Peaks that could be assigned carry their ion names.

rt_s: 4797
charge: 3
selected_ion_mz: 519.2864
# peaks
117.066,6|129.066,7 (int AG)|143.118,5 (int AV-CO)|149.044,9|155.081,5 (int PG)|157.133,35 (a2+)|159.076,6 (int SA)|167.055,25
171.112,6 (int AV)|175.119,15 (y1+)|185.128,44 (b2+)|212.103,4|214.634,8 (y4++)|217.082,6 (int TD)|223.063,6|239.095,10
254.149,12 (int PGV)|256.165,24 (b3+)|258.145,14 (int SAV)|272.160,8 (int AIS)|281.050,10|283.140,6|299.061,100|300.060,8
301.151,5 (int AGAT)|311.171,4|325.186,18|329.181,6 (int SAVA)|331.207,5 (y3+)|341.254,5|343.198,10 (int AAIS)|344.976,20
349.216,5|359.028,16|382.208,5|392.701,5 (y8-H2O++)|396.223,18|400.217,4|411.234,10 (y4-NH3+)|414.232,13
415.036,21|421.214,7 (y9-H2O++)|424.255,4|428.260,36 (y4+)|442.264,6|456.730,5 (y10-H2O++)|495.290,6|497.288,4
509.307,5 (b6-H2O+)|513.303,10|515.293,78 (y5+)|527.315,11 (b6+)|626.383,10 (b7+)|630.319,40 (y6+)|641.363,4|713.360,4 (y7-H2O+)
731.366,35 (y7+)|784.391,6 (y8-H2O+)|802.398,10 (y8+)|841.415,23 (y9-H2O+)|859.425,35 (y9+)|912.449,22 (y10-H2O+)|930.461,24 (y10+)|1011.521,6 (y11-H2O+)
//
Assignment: LAAISAVAGATDSPGVR
Probability: 98%
Share of listed intensity explained: 63% | Cleavages seen: 12 of 16 | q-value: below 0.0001 | Protein match: EF-hand domain-containing protein (CHLRE_03g197500v5, A0A2K3DYQ5) | Protein positions: 74-90 | Organism: Chlamydomonas reinhardtii

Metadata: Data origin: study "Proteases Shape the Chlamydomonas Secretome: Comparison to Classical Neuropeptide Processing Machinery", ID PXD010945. Species: Chlamydomonas reinhardtii. Conditions of this sample: material: soluble secretome of mating gametes; extract: SDS-PAGE gel slice, tryptic digest. Enzyme: trypsin. Data were collected on Orbitrap Fusion.